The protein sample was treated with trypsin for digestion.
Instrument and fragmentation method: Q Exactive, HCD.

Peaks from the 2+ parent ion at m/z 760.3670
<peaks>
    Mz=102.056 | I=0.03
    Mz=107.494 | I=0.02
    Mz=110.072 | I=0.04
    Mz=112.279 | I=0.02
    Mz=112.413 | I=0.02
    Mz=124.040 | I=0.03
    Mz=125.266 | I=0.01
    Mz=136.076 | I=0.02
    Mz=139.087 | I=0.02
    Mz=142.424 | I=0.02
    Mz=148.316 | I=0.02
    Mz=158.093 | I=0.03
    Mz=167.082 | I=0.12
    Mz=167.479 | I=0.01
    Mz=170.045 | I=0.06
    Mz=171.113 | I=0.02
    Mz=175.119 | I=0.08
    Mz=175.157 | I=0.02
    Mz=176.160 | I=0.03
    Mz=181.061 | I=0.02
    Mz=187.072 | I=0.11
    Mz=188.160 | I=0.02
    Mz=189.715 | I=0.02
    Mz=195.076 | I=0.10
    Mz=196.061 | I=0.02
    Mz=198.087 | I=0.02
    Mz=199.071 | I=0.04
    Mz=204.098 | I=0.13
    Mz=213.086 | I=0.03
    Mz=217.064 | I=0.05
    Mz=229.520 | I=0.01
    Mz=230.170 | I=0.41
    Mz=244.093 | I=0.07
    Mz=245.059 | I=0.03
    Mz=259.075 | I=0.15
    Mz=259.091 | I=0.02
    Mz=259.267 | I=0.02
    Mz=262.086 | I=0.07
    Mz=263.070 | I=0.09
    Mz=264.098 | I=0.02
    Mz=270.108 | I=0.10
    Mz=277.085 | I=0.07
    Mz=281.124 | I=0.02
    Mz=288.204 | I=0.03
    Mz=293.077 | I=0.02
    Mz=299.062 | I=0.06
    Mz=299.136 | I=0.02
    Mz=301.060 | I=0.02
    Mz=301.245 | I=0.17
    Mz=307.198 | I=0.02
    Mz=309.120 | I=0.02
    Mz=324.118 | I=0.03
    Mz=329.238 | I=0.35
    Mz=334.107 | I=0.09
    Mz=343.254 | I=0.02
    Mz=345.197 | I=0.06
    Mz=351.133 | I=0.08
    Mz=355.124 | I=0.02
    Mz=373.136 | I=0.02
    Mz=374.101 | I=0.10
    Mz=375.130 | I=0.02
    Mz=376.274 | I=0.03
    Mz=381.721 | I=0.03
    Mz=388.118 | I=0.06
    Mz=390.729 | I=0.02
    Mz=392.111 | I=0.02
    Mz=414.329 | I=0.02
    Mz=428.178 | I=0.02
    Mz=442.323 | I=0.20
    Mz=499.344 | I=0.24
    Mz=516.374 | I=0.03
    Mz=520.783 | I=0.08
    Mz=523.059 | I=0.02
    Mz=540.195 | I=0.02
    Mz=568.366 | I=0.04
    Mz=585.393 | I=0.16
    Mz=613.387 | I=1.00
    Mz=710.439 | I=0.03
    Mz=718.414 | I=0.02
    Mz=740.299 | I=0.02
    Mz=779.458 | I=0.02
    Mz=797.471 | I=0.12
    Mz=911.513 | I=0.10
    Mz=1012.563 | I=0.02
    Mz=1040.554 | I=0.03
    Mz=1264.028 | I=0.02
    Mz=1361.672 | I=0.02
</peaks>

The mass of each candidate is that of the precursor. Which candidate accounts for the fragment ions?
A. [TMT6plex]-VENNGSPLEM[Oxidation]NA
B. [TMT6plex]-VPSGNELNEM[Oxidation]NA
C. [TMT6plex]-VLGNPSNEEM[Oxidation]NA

C
Count the b and y ions that match: 4 for A, 4 for B and 10 for C.

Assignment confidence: 99%
Ions assigned: 204.10 -> y2, 351.13 -> y3, 329.24 -> b1, 442.32 -> b2, 499.34 -> b3, 613.39 -> b4, 710.44 -> b5, 797.47 -> b6, 911.51 -> b7, 1040.55 -> b8, 187.07 -> y2-NH3, 334.11 -> y3-NH3, 779.46 -> b6-H2O, 301.25 -> a1, 414.33 -> a2, 585.39 -> a4, 1012.56 -> a8, 171.11 -> int LG, 244.09 -> int NE, 259.08 -> int EM[Oxidation]-H2O, 259.09 -> int EE, 262.09 -> int M[Oxidation]N, 277.09 -> int EM[Oxidation], 281.12 -> int NPS-H2O, 299.14 -> int NPS, 355.12 -> int NEE-H2O, 373.14 -> int NEE, 428.18 -> int PSNE, 102.06 -> imm(E), 230.17 -> cleaved tag